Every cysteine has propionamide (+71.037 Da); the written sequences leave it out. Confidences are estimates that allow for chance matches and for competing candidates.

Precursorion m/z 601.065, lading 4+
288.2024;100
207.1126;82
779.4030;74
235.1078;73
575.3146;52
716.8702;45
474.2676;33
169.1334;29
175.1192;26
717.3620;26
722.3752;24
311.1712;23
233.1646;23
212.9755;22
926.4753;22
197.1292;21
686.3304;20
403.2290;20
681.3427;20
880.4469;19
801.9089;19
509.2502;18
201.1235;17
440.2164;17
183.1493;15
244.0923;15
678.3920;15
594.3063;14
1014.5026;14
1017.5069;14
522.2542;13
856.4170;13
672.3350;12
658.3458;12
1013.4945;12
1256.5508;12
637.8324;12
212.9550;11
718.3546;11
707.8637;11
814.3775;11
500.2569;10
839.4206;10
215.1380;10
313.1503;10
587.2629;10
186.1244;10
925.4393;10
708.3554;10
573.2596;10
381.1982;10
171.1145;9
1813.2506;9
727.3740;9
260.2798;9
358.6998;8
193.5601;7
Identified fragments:
* 175.1192 = y1
* 197.1292 = b2-H2O
* 215.1380 = b2
* 244.0923 = internal-GDA
* 500.2569 = y9-H2O^2+
* 509.2502 = y9^2+
* 587.2629 = b6
* 594.3063 = y11^2+
* 637.8324 = y12^2+
* 672.3350 = y13-H2O^2+
* 678.3920 = y6
* 681.3427 = y13^2+
* 686.3304 = b7
* 707.8637 = y14-H2O^2+
* 708.3554 = y14-NH3^2+
* 716.8702 = y14^2+
* 801.9089 = y16^2+
* 880.4469 = y8
* 1017.5069 = y9
Peptide: ITEGDAVIGIASSGLHSN[+0.9840]GFSLVR
ID confidence: 95%
Mods: deamidation on N18; Intensity explained: 27%; Backbone bonds with an ion: 12 of 23; Protein: Trifunctional purine biosynthetic protein adenosine-3 (GART, Q59A32); Residues: 605-628

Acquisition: Sample source (organism): Bos taurus. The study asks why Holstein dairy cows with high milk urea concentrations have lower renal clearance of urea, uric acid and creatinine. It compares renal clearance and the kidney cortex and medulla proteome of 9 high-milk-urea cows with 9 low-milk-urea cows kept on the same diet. Sample details: strain: German Holstein; material: kidney cortex and medulla; medium: total mixed ration, 15% crude protein. The digesting enzyme was trypsin. Source instrument: Q Exactive HF.